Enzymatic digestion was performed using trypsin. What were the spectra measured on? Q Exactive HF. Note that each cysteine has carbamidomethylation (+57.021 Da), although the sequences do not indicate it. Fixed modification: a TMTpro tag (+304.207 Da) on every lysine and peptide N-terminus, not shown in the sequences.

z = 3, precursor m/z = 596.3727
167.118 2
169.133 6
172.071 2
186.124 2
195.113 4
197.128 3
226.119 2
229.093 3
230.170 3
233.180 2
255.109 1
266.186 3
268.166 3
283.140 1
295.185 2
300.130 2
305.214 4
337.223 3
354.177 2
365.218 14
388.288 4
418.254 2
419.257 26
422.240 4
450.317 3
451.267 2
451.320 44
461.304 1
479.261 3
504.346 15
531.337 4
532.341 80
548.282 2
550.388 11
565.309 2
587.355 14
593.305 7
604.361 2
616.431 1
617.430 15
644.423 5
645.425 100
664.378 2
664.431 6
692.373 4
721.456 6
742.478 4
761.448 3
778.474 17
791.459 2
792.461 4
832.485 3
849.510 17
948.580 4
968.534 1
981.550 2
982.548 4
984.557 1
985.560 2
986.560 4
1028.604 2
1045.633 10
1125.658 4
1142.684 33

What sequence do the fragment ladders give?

Precursor at m/z 596.3727 and 3+, hence neutral mass 1786.096 Da.

y ladder, starting at 19.018 for water plus a proton, read from the C-terminus:
y1 451.320: +432.302 = K(+304.21)
y2 550.388: +99.068 = V
y3 664.431: +114.043 = N
y4 721.456: +57.025 = G
y5 778.474: +57.018 = G
y6 849.510: +71.036 = A
y7 948.580: +99.070 = V
y8 1045.633: +97.053 = P
y9 1142.684: +97.051 = P
Difference between MH+ and the last y ion: 644.42 = a gap, not read here

b series, read from the N-terminus, beginning at a proton (1.007):
b1 419.257: +418.250 = N with the terminal +304.21
b2 532.341: +113.084 = L/I
b3 645.425: +113.084 = L/I
b4 742.478: +97.053 = P

The match is NLIPPVAGGNVK (calculated mass 1786.096 Da). The masses do not tell L from I, so that choice is not read from the ladders.

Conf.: 99%
Marked peaks: y1+ at 451.32, y2+ at 550.39, y3+ at 664.43, y4+ at 721.46, y5+ at 778.47, y6+ at 849.51, y7+ at 948.58, y8+ at 1045.63, y9+ at 1142.68, b1+ at 419.26, b2+ at 532.34, b3+ at 645.43, b4+ at 742.48, y5-NH3+ at 761.45, y6-NH3+ at 832.49, y8-NH3+ at 1028.60, y9-NH3+ at 1125.66, a2+ at 504.35, a3+ at 617.43, int. PP-CO at 167.12, int. PV-CO at 169.13, int. GN at 172.07, int. PP at 195.11, int. PV at 197.13, int. GGN at 229.09, int. PVA at 268.17, int. AGGN at 300.13, int. PPVA at 365.22, int. PPVAG at 422.24, int. PPVAGG at 479.26, tag ion at 305.21